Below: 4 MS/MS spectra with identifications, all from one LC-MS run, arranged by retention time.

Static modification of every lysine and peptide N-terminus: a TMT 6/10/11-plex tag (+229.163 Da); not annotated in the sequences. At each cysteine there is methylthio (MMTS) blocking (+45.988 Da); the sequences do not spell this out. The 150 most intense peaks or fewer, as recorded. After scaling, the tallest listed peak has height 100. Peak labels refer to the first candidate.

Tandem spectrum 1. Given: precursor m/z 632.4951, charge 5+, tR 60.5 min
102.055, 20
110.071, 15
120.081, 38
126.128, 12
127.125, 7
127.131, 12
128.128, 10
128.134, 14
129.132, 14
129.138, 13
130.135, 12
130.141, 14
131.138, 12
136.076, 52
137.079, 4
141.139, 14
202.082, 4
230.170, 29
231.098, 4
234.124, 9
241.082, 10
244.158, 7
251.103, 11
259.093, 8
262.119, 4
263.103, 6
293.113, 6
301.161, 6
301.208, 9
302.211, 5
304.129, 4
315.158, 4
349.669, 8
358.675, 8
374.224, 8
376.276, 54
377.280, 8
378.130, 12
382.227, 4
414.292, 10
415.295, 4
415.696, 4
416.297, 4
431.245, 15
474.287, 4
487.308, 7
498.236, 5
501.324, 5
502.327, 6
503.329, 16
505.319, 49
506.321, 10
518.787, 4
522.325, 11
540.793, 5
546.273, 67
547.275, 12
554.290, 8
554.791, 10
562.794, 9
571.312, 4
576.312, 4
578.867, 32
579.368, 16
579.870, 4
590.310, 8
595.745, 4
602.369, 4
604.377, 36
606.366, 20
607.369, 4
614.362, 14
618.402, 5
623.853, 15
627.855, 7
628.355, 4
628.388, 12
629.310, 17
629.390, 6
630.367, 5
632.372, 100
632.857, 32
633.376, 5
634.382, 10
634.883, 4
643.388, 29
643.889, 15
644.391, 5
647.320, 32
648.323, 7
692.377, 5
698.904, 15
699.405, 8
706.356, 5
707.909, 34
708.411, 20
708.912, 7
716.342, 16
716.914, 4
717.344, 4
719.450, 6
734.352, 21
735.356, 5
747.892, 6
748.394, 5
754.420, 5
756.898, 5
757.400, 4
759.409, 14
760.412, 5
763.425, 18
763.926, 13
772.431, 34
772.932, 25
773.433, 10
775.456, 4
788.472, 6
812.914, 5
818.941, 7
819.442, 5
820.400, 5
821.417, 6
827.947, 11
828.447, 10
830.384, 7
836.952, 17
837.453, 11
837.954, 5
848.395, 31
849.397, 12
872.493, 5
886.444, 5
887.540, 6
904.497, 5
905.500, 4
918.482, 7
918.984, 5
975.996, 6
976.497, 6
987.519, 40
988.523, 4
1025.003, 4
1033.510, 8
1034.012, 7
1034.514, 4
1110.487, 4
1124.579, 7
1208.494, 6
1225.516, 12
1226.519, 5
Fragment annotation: 376.276 y1 +K, 505.319 y2 +E, 606.366 y3 +T, 719.450 y4 +I, 886.444 y5 +S(ph), 571.312 y7^2 +RV, 627.855 y8^2 +I, 692.377 y9^2 +E, 756.898 y10^2 +E, 821.417 y11^2 +E, 374.224 b2 +GS, 431.245 b3 +G, 546.273 b4 +D, 647.320 b5 +T, 734.352 b6 +S, 848.395 b7 +N, 1110.487 b9 +FD, 1225.516 b10 +D, 487.308 y2-18, 244.158 y2-18^2, 788.472 y5-98, 887.540 y6-98, 522.325 y7-98^2, 562.794 y7-17^2, 578.867 y8-98^2, 643.388 y9-98^2, 707.909 y10-98^2, 747.892 y10-18^2, 772.431 y11-98^2, 836.952 y12-98^2, 918.482 y13-98^2, 975.996 y14-98^2, 1033.510 y15-98^2, 629.310 b5-18, 716.342 b6-18, 830.384 b7-18, 1208.494 b10-17, 706.356 a6, 820.400 a7, 202.082 internal SN, 231.098 internal TE, 234.124 internal NF-28, 241.082 internal EE-18, 259.093 internal EE, 262.119 internal NF, 263.103 internal FD, 293.113 internal YE, 378.130 internal FDD, 102.055 imm(E), 120.081 imm(F), 136.076 imm(Y), 230.170 cleaved tag, 126.128 reporter, 127.125 reporter, 127.131 reporter, 128.128 reporter, 128.134 reporter, 129.132 reporter, 129.138 reporter, 130.135 reporter, 130.141 reporter, 131.138 reporter, 137.079 imm(Y) M+1, 377.280 y1 M+1, 506.321 y2 M+1, 547.275 b4 M+1, 579.368 y8-98^2 M+1, 579.870 y8-98^2 M+2, 607.369 y3 M+1, 628.355 y8^2 M+1, 643.889 y9-98^2 M+1, 644.391 y9-98^2 M+2, 648.323 b5 M+1, 708.411 y10-98^2 M+1, 708.912 y10-98^2 M+2, 717.344 b6-18 M+1, 735.356 b6 M+1, 748.394 y10-18^2 M+1, 757.400 y10^2 M+1, 772.932 y11-98^2 M+1, 773.433 y11-98^2 M+2, 837.453 y12-98^2 M+1, 837.954 y12-98^2 M+2, 849.397 b7 M+1, 918.984 y13-98^2 M+1, 976.497 y14-98^2 M+1, 1034.012 y15-98^2 M+1, 1034.514 y15-98^2 M+2, 1226.519 b10 M+1
Peptide: GSGDTSNFDDYEEEEIRVS(ph)ITEK
Posterior probability: 99%
Elemental formula: C125[13C]8H207N30[15N]2O54P
Cleavages seen: 18 of 22
Protein match: cAMP-dependent protein kinase catalytic subunit beta (Prkacb, P68181)
Precursor neutral mass: 3157.439 Da

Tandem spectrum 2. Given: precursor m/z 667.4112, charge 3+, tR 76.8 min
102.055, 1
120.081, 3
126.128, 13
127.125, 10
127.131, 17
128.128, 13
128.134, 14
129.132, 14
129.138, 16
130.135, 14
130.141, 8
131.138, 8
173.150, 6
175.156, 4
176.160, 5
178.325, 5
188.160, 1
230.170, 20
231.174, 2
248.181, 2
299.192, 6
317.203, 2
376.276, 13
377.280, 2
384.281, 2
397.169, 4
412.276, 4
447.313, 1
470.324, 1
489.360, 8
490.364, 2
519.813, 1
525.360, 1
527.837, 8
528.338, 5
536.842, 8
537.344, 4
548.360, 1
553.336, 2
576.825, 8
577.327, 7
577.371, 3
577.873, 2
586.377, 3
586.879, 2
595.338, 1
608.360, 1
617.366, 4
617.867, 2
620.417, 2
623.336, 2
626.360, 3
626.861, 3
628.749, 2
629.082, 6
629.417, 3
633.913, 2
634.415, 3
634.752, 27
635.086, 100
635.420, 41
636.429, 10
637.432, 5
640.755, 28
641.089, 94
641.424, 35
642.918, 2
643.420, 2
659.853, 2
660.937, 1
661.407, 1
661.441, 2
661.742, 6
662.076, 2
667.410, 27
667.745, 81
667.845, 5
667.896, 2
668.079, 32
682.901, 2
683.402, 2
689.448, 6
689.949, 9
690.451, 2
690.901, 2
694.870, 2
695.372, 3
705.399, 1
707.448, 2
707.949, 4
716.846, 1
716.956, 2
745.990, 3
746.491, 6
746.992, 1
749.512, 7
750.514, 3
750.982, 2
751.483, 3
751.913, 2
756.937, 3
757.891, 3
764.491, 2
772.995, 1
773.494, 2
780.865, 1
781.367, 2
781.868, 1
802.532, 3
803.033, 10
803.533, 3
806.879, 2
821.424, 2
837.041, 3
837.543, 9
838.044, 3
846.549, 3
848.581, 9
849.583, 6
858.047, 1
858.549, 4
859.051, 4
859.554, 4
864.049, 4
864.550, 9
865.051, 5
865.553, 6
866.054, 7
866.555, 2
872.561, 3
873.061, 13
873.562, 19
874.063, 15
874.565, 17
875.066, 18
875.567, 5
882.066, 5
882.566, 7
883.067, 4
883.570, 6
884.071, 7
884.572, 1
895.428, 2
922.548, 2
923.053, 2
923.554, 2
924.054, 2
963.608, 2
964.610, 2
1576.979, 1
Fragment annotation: 376.276 y1 +K, 489.360 y2 +L, 749.512 y4 +LF, 848.581 y5 +V, 963.608 y6 +D, 660.937 y7^2 +K, 689.448 y8^2 +G, 745.990 y9^2 +L, 802.532 y10^2 +L, 397.169 b1 +S(ph), 623.336 b3 +LL, 576.825 b6^2 +GKD, 626.360 b7^2 +V, 682.901 b8^2 +L, 412.276 b2-98, 525.360 b3-98, 470.324 b5-98^2, 527.837 b6-98^2, 577.371 b7-98^2, 633.913 b8-98^2, 707.448 b9-98^2, 595.338 a3, 634.752 p-98^3, 661.407 p-18^3, 661.742 p-17^3, 667.410 p^3, 120.081 imm(F), 230.170 cleaved tag, 126.128 reporter, 127.125 reporter, 127.131 reporter, 128.128 reporter, 128.134 reporter, 129.132 reporter, 129.138 reporter, 130.135 reporter, 130.141 reporter, 131.138 reporter, 231.174 cleaved tag M+1, 377.280 y1 M+1, 490.364 y2 M+1, 528.338 b6-98^2 M+1, 577.327 b6^2 M+1, 577.873 b7-98^2 M+1, 626.861 b7^2 M+1, 661.441 y7^2 M+1, 662.076 p-17^3 M+1, 683.402 b8^2 M+1, 689.949 y8^2 M+1, 690.451 y8^2 M+2, 750.514 y4 M+1, 849.583 y5 M+1, 964.610 y6 M+1
Peptide: S(ph)LLGKDVLFLK
Posterior probability: 99%
Elemental formula: C83[13C]12H162N16[15N]3O24P
Cleavages seen: 10 of 10
Protein match: Phosphoglycerate kinase 1 (Pgk1, P09411)
Precursor neutral mass: 1999.212 Da

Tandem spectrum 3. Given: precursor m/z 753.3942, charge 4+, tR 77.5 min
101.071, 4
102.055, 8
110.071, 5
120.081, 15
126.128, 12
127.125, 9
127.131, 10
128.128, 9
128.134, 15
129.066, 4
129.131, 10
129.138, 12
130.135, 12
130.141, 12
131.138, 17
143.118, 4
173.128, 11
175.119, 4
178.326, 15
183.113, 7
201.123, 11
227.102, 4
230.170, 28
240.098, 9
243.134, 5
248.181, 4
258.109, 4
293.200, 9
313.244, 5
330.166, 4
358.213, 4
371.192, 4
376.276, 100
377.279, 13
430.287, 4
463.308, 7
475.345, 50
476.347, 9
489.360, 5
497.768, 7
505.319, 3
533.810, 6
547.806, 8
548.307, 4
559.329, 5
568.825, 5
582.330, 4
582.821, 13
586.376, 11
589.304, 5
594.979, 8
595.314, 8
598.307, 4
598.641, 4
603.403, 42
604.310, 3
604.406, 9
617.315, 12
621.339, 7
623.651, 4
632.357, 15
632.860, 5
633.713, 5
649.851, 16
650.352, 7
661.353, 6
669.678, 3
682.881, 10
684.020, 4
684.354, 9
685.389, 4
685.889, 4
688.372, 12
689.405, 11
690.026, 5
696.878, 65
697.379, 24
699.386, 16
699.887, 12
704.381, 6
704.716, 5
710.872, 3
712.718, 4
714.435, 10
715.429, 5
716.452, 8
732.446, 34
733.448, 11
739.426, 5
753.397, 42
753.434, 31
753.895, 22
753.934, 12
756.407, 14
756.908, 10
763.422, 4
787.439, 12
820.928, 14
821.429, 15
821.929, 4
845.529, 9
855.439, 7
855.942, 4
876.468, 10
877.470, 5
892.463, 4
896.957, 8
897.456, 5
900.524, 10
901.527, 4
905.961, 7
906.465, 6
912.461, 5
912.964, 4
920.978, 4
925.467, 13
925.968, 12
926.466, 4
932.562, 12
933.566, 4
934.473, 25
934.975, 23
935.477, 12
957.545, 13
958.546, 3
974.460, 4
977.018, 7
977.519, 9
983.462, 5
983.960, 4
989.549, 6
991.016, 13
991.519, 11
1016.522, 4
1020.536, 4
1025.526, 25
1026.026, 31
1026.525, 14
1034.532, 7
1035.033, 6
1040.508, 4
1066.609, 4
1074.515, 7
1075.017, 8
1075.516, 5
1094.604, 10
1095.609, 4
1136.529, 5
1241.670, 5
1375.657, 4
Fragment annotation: 376.276 y1 +K, 475.345 y2 +V, 603.403 y3 +Q, 732.446 y4 +E, 845.529 y5 +L, 932.562 y6 +S, 430.287 b2 +TV, 559.329 b3 +E, 688.372 b4 +E, 787.439 b5 +V, 900.524 b6 +L, 957.545 b7 +G, 1094.604 b8 +H, 547.806 b8^2, 1241.670 b9 +F, 621.339 b9^2, 649.851 b10^2 +G, 699.386 b11^2 +V, 756.407 b12^2 +N, 820.928 b13^2 +E, 983.462 b16^2 +S(ph)TG, 586.376 y3-17, 714.435 y4-18, 358.213 y4-17^2, 855.439 b14-98^2, 905.961 b15-98^2, 934.473 b16-98^2, 974.460 b16-18^2, 991.016 b17-98^2, 1034.532 b18-98^2, 1074.515 b18-18^2, 1066.609 a8, 753.397 p^4, 173.128 internal LS-28, 183.113 internal LS-18, 201.123 internal LS, 240.098 internal EQ-18, 243.134 internal LE, 258.109 internal EQ, 330.166 internal SLE, 371.192 internal LEQ, 101.071 imm(Q), 102.055 imm(E), 110.071 imm(H), 120.081 imm(F), 230.170 cleaved tag, 126.128 reporter, 127.125 reporter, 127.131 reporter, 128.128 reporter, 128.134 reporter, 129.131 reporter, 129.138 reporter, 130.135 reporter, 130.141 reporter, 131.138 reporter, 377.279 y1 M+1, 476.347 y2 M+1, 548.307 b8^2 M+1, 604.406 y3 M+1, 650.352 b10^2 M+1, 699.887 b11^2 M+1, 733.448 y4 M+1, 756.908 b12^2 M+1, 821.429 b13^2 M+1, 821.929 b13^2 M+2, 855.942 b14-98^2 M+1, 901.527 b6 M+1, 906.465 b15-98^2 M+1, 933.566 y6 M+1, 934.975 b16-98^2 M+1, 935.477 b16-98^2 M+2, 958.546 b7 M+1, 983.960 b16^2 M+1, 991.519 b17-98^2 M+1, 1035.033 b18-98^2 M+1, 1075.017 b18-18^2 M+1, 1075.516 b18-18^2 M+2, 1095.609 b8 M+1
Peptide: TVEEVLGHFGVNES(ph)TGLSLEQVK
Posterior probability: 90%
Other contenders: TVEEVLGHFGVNEST(ph)GLSLEQVK (prob. 5%)
Localization is not certain.
Elemental formula: C124[13C]8H215N30[15N]2O45P
Cleavages seen: 19 of 22
Protein match: Sarcoplasmic/endoplasmic reticulum calcium ATPase 2 (Atp2a2, O55143)
Precursor neutral mass: 3009.548 Da

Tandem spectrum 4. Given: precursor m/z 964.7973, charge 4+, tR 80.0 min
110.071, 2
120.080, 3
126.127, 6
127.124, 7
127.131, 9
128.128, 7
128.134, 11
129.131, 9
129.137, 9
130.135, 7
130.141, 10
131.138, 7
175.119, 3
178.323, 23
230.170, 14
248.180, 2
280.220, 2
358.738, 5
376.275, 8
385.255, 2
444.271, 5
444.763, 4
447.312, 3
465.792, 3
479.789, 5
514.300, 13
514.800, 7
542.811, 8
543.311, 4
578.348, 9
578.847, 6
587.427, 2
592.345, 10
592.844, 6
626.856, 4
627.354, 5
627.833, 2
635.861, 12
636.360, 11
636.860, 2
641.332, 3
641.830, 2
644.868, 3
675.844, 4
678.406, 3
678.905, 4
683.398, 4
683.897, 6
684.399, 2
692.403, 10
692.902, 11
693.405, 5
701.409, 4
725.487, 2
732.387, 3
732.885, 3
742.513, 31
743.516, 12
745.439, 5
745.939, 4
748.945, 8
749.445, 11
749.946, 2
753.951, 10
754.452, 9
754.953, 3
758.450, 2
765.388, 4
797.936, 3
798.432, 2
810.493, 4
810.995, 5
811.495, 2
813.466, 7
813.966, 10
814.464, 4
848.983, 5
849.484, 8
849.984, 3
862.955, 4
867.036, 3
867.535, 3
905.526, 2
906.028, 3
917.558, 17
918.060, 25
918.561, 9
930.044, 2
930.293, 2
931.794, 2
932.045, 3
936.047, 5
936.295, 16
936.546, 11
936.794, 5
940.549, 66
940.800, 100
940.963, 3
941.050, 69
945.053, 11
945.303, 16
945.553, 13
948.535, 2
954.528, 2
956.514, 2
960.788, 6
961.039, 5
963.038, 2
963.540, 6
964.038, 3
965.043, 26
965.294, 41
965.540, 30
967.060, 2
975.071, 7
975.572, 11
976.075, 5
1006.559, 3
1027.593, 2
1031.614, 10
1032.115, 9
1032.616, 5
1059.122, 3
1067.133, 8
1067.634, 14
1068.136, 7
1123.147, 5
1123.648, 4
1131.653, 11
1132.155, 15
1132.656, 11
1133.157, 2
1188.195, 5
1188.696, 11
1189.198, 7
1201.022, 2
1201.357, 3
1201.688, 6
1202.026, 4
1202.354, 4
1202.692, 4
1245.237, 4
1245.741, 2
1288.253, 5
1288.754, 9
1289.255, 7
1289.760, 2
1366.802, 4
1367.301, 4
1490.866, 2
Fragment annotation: 175.119 y1 +R, 385.255 y3 +PL, 742.513 y4 +K, 753.951 y11^2, 810.493 y12^2 +L, 867.036 y13^2 +I, 917.558 y14^2 +T, 975.071 y15^2 +D, 1031.614 y16^2 +L, 1067.133 y17^2 +A, 1131.653 y18^2 +E, 1188.195 y19^2 +L, 1288.253 y21^2 +SL, 587.427 b1 +K, 358.738 b2^2 +E, 444.271 b4^2 +GN, 479.789 b5^2 +A, 641.332 b8^2 +S(ph)GV, 797.936 b11^2 +SLL, 725.487 y4-17, 745.439 y11-17^2, 1123.147 y18-17^2, 1027.593 b6-98, 514.300 b6-98^2, 542.811 b7-98^2, 592.345 b8-98^2, 635.861 b9-98^2, 675.844 b9-18^2, 692.403 b10-98^2, 732.387 b10-18^2, 732.885 b10-17^2, 748.945 b11-98^2, 813.466 b12-98^2, 848.983 b13-98^2, 905.526 b14-98^2, 963.038 b15-98^2, 230.170 cleaved tag, 126.127 reporter, 127.124 reporter, 127.131 reporter, 128.128 reporter, 128.134 reporter, 129.131 reporter, 129.137 reporter, 130.135 reporter, 130.141 reporter, 131.138 reporter, 514.800 b6-98^2 M+1, 543.311 b7-98^2 M+1, 592.844 b8-98^2 M+1, 636.360 b9-98^2 M+1, 636.860 b9-98^2 M+2, 641.830 b8^2 M+1, 692.902 b10-98^2 M+1, 693.405 b10-98^2 M+2, 743.516 y4 M+1, 745.939 y11-17^2 M+1, 749.445 b11-98^2 M+1, 749.946 b11-98^2 M+2, 754.452 y11^2 M+1, 754.953 y11^2 M+2, 798.432 b11^2 M+1, 810.995 y12^2 M+1, 811.495 y12^2 M+2, 813.966 b12-98^2 M+1, 814.464 b12-98^2 M+2, 849.484 b13-98^2 M+1, 849.984 b13-98^2 M+2, 867.535 y13^2 M+1, 906.028 b14-98^2 M+1, 918.060 y14^2 M+1, 918.561 y14^2 M+2, 975.572 y15^2 M+1, 976.075 y15^2 M+2, 1032.115 y16^2 M+1, 1032.616 y16^2 M+2, 1067.634 y17^2 M+1, 1068.136 y17^2 M+2, 1123.648 y18-17^2 M+1, 1132.155 y18^2 M+1, 1132.656 y18^2 M+2, 1133.157 y18^2 M+3, 1188.696 y19^2 M+1, 1189.198 y19^2 M+2, 1288.754 y21^2 M+1, 1289.255 y21^2 M+2, 1289.760 y21^2 M+3
Peptide: KEGNAS(ph)GVSLLEALDTILPPTRPTDKPLR
Posterior probability: 99%
Elemental formula: C159[13C]12H291N41[15N]3O53P
Cleavages seen: 17 of 28
Protein match: Elongation factor 1-alpha 2 (Eef1a2, P62631)
Precursor neutral mass: 3855.160 Da

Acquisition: Material from Mus musculus was analysed. The sample: strain: C57BL/6J; material: quadriceps muscle; extract: TiO2 phosphopeptide enrichment (acetyl-lysine flow-through); sex: male; mixed groups: young, aged, aged + Corylin, pooled reference. Protease used: trypsin. Instrument of acquisition: Orbitrap Fusion Lumos.